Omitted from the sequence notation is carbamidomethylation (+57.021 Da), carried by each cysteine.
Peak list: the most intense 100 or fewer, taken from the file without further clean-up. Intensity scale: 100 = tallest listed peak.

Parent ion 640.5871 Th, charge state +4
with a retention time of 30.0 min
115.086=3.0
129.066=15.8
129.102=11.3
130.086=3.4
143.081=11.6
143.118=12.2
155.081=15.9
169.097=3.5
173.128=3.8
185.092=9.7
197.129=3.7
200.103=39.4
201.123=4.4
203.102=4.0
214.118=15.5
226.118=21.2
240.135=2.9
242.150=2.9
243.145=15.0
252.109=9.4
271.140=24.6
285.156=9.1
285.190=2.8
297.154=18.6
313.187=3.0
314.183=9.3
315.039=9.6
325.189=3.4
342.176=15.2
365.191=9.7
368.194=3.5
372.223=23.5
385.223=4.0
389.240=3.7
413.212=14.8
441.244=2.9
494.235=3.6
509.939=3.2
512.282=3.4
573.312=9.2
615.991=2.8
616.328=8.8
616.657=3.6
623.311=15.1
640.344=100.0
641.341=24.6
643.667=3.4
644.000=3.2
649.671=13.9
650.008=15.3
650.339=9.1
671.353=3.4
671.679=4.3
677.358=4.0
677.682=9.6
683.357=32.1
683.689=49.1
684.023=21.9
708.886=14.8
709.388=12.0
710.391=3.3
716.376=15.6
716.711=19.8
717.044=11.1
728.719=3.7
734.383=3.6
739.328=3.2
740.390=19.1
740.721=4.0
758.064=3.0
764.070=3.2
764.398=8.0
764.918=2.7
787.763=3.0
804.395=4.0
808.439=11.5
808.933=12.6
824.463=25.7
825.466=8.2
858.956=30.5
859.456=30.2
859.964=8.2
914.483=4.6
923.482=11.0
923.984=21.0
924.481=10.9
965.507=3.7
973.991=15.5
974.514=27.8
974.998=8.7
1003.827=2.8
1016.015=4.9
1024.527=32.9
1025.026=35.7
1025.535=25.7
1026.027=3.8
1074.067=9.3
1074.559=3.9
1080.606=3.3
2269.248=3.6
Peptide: GAAAAAVTTETAQHAQGAKPQVQPQK
Assignment confidence: 0.99
PTMs: none
Elemental formula: C108H179N35O37
Theoretical neutral mass: 2558.3201 Da
Precursor error: -0.3 ppm
Bond coverage: 15 of 25
Taxon: Homo sapiens
Ion assignments: y19^3 isotope = 683.689, b3 = 200.103, y19^2 isotope = 1025.026, y19^2 = 1024.527, y19^3 = 683.357, y16^2 = 858.956, y16^2 isotope = 859.456, y7 = 824.463, y19^2 2nd isotope = 1025.535, b4 = 271.140, y3 = 372.223, y19^3 2nd isotope = 684.023, int PQ = 226.118, y17^2 isotope = 923.984, y20^3 isotope = 716.711, b2 = 129.066, y20^3 = 716.376, int AAA = 214.118, y18^2 = 973.991, y18^3 isotope = 650.008, b5 = 342.176, a4 = 243.145, y13^2 = 708.886, b6 = 413.212, y18^3 = 649.671, y15^2 isotope = 808.933, y13^2 isotope = 709.388, int AA = 143.081, y15^2 = 808.439, y1-18 = 129.102, y20^3 2nd isotope = 717.044, y17^2 = 923.482, y17^2 2nd isotope = 924.481, int TT-18 = 185.092, a5 = 314.183, y20^2 = 1074.067, int AAAA = 285.156, y18^3 2nd isotope = 650.339, y16^2 2nd isotope = 859.964, y7 isotope = 825.466, y14-17^2 = 764.398, y19-17^2 = 1016.015, y17-18^2 = 914.483, int VT = 201.123, b18^2 = 804.395, int TT = 203.102, y19^2 3rd isotope = 1026.027, int VT-28 = 173.128, y1-17 = 130.086, b7 = 512.282, int PQV = 325.189, y10 = 1080.606, int AAAV = 313.187, int AA-28 = 115.086, int AAV = 242.150, y17^3 = 615.991

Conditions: The specimen is from Homo sapiens. Peptides were fragmented with HCD.